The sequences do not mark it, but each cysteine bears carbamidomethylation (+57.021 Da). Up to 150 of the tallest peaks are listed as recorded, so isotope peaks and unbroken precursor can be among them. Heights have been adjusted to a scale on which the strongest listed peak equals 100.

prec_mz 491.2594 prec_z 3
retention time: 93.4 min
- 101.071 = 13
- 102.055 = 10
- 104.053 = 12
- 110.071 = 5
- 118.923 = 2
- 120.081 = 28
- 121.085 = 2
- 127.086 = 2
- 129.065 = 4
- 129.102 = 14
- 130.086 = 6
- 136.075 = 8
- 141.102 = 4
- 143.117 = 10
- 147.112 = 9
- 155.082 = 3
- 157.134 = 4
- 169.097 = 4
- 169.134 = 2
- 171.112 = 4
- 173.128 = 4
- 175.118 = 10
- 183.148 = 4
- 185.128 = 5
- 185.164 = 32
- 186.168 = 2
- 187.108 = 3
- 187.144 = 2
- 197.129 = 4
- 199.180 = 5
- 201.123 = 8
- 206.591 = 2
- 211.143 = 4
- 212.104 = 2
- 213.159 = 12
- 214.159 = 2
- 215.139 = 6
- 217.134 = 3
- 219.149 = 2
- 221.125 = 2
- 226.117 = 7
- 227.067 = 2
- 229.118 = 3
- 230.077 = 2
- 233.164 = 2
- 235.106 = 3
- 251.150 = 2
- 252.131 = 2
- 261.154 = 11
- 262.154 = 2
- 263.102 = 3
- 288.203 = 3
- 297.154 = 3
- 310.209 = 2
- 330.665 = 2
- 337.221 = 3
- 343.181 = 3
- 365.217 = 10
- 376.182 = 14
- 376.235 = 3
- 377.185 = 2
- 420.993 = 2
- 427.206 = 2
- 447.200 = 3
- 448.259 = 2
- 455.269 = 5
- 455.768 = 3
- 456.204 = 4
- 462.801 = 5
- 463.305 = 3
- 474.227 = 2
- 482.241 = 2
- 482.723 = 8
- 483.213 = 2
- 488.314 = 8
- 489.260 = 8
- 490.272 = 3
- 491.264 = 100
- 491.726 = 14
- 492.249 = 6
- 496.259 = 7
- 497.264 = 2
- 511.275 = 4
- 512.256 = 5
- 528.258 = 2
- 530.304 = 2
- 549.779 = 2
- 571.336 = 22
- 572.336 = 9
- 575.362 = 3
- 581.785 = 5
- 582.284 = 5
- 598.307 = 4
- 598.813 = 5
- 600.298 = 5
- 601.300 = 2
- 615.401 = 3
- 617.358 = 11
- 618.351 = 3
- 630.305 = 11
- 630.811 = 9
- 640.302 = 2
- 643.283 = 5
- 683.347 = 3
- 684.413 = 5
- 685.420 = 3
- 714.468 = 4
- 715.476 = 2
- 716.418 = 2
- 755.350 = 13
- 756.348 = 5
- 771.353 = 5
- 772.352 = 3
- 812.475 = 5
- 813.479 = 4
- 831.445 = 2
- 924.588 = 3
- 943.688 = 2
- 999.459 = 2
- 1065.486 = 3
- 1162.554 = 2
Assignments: 147.11 is y(1); 261.15 is y(3); 376.18 is y(4); 489.26 is y(5); 1065.49 is y(10); 1162.55 is y(11); 581.79 is y(11) 2+; 630.31 is y(12) 2+; 213.16 is b(2); 310.21 is b(3); 129.10 is y(1)-H2O; 130.09 is y(1)-NH3; 187.11 is y(2)-NH3; 600.30 is y(6)-NH3; 549.78 is y(11)-CH4SO 2+; 598.31 is y(12)-CH4SO 2+; 185.16 is a(2); 230.08 is int(DGG); 252.13 is int(PPG); 365.22 is int(PPGI); 496.26 is int(PPGIM); 101.07 is imm(Q); 104.05 is imm(M); 186.17 is a(2) 13C; 377.19 is y(4) 13C; 497.26 is int(PPGIM) 13C; 582.28 is y(11) 2+ 13C; 598.81 is y(12)-CH4SO 2+ 13C; 601.30 is y(6)-NH3 13C; 630.81 is y(12) 2+ 13C
Suggested sequence: LVPPGIMM(+15.99)QIDGGK
Match confidence: low, 55%
Also possible: LVPPGIM(+15.99)MQIDGGK, low, 40%
Source protein: Invasion-associated protein (RL2390, Q1MGN9) | Location: 107-120 | Taxon: Rhizobium johnstonii | Measured neutral mass: 1470.756 Da
Likely also present: APQIPWLR [z=2] - 169.10 is b(2); 175.12 is y(1); 288.20 is y(2); 297.15 is b(3); 571.34 is y(4); 684.41 is y(5); 812.48 is y(6)

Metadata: For digestion, trypsin was used. MS/MS on Orbitrap Exploris 480, fragmentation by HCD.